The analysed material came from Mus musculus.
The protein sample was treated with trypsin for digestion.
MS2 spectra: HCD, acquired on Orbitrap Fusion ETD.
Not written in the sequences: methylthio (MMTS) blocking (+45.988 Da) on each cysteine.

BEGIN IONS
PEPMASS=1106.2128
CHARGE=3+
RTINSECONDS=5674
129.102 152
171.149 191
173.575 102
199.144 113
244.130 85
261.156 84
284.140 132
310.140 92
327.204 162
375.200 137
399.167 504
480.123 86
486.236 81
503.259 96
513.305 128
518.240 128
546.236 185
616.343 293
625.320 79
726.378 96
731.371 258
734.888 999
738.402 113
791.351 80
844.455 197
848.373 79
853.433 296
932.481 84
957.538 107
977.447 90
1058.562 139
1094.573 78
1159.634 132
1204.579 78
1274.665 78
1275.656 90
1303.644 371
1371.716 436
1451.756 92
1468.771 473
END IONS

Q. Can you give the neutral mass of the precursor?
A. Multiplying (m/z − 1.00728) by 3 gives a neutral mass of 3315.617 Da.

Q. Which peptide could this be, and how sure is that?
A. VVQCSDLGLDKVPWDFPPDTTLLDLQNNK (high, 99%)

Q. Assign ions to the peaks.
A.
* 129.102 = y1-H2O+
* 171.149 = a2+
* 199.144 = b2+
* 244.130 = y2-NH3+
* 261.156 = y2+
* 284.140 = PW internal
* 310.140 = PPD internal
* 327.204 = b3+
* 375.200 = y3+
* 399.167 = PWD internal
* 480.123 = QCSD internal
* 486.236 = y4-NH3+
* 503.259 = y4+
* 546.236 = PWDF internal
* 616.343 = y5+
* 625.320 = PPDTTL internal
* 726.378 = y13-NH3++
* 731.371 = y6+
* 734.888 = y13++
* 791.351 = b7+
* 844.455 = y7+
* 848.373 = b8+
* 957.538 = y8+
* 1159.634 = y10+
* 1204.579 = b11+
* 1274.665 = y11+
* 1275.656 = a12+
* 1303.644 = b12+
* 1371.716 = y12+
* 1468.771 = y13+

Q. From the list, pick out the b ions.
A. b2, b3, b7, b8, b11 and b12.

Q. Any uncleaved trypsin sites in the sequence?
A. 1, on the C-terminal side of K11.

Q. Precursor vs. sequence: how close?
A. By calculation the m/z is 1106.2125, which means an error of +0.3 ppm.

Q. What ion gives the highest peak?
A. At m/z 734.888: y13++, corresponding to the last 13 residues (PPDTTLLDLQNNK), charge 2+.